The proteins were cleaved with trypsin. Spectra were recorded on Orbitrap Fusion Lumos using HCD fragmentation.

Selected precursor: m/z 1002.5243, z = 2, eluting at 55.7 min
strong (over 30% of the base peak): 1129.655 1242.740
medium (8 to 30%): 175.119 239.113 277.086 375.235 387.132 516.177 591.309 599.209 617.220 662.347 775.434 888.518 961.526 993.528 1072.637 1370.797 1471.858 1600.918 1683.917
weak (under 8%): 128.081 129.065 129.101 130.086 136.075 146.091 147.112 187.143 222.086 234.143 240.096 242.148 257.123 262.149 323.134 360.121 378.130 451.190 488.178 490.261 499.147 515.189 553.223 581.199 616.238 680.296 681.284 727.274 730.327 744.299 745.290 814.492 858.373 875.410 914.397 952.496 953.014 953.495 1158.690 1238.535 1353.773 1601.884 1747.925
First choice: QQM(+15.99)ETQIGALILATDISR
Reliability: 0.99
Other candidates: n/a
PTMs: oxidation on M3 | Calculated monoisotopic mass: 2003.0357 Da | Precursor mass error: -0.8 ppm | Share of listed intensity explained: 75% | Bond coverage: 14 of 17 | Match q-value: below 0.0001 | Residues the ladder does not order: M3-E4, A9-L10
Fragment assignments: 175.12 [y1], 262.15 [y2], 375.24 [y3], 490.26 [y4], 591.31 [y5], 662.35 [y6], 775.43 [y7], 888.52 [y8], 1072.64 [y10], 1129.66 [y11], 1242.74 [y12], 1370.80 [y13], 1471.86 [y14], 1747.93 [y16], 257.12 [b2], 1353.77 [y13-NH3], 1683.92 [y16-CH4SO], 239.11 [b2-H2O], 240.10 [b2-NH3], 387.13 [b3-NH3], 515.19 [b4-H2O], 516.18 [b4-NH3], 616.24 [b5-H2O], 617.22 [b5-NH3], 744.30 [b6-H2O], 745.29 [b6-NH3], 858.37 [b7-NH3], 914.40 [b8-H2O], 993.53 [p-H2O++], 129.07 [internal GA], 242.15 [internal QI], 277.09 [internal M(+15.99)E], 360.12 [internal M(+15.99)ET-H2O], 378.13 [internal M(+15.99)ET]